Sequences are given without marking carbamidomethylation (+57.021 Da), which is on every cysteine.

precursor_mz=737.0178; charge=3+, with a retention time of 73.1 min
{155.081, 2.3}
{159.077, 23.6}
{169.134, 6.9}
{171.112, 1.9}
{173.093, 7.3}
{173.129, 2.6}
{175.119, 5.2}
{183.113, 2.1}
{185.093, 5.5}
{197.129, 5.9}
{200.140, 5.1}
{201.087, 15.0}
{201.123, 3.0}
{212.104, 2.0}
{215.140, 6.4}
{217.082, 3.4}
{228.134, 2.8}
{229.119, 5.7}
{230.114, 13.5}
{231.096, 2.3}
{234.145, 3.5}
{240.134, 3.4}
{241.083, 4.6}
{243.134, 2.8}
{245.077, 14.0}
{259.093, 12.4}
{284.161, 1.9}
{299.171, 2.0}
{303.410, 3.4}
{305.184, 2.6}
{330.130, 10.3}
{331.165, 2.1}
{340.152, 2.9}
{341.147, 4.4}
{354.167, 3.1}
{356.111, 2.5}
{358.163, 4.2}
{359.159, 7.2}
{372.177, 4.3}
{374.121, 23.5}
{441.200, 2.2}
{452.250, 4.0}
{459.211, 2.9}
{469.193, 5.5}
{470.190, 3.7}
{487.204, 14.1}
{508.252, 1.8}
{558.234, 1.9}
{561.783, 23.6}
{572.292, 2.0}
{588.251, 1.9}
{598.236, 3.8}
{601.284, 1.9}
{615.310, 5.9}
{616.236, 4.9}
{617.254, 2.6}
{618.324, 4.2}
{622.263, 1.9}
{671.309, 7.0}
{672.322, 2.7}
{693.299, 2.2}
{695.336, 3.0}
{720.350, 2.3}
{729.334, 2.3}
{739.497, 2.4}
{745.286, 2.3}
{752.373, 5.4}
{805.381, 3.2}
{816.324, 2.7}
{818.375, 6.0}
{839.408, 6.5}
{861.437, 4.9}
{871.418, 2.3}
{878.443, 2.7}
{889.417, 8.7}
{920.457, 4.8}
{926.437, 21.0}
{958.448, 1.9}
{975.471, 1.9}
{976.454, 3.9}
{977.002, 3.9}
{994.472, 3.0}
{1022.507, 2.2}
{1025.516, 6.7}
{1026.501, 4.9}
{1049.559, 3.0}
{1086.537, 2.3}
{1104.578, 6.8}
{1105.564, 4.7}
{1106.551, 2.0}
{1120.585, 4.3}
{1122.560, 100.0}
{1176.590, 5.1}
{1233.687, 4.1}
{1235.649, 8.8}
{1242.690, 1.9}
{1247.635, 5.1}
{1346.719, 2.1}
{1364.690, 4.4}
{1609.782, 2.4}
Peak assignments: 234.145: y2 +SK | 305.184: y3 +A | 452.250: y4 +F | 615.310: y5 +Y | 752.373: y6 +H | 839.408: y7 +S | 926.437: y8 +S | 1025.516: y9 +V | 1122.560: y10 +P | 561.783: y10^2+ | 1235.649: y11 +I | 618.324: y11^2+ | 1364.690: y12 +E | 159.077: b2 +SA | 230.114: b3 +A | 359.159: b4 +E | 601.284: b6 +EL | 212.104: b3-18 | 341.147: b4-18 | 470.190: b5-18 | 331.165: a4 | 169.134: int PV-28 | 173.093: int AE-28 | 197.129: int PV | 201.087: int AE | 201.123: int LD-28 | 215.140: int EL-28 | 217.082: int DE-28 | 229.119: int LD | 241.083: int EE-18 | 243.134: int EL | 245.077: int DE | 259.093: int EE | 284.161: int PVS | 330.130: int AEE | 340.152: int ELD-18 | 354.167: int EEL-18 | 356.111: int DEE-18 | 358.163: int ELD | 372.177: int EEL | 374.121: int DEE | 487.204: int EELD | 508.252: int PVSSH
Proposed peptide: SAAEELDEEIPVSSHYFASK - secure
Formula: C97H145N23O36
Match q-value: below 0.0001
From protein: RecQ-like DNA helicase BLM (BLM, P54132)
Observed mass: 2208.032 Da
Residues the ladder does not order: S1-A2, E5-L6, D7-E8, S19-K20

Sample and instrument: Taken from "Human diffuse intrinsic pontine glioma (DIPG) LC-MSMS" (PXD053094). Sample from Homo sapiens. The sample: material: anti-Flag immunoprecipitate from whole-cell lysate; extract: Flag affinity pull-down, SDS-PAGE gel bands. Proteolytic enzyme: trypsin. Acquired on Q Exactive HF with HCD.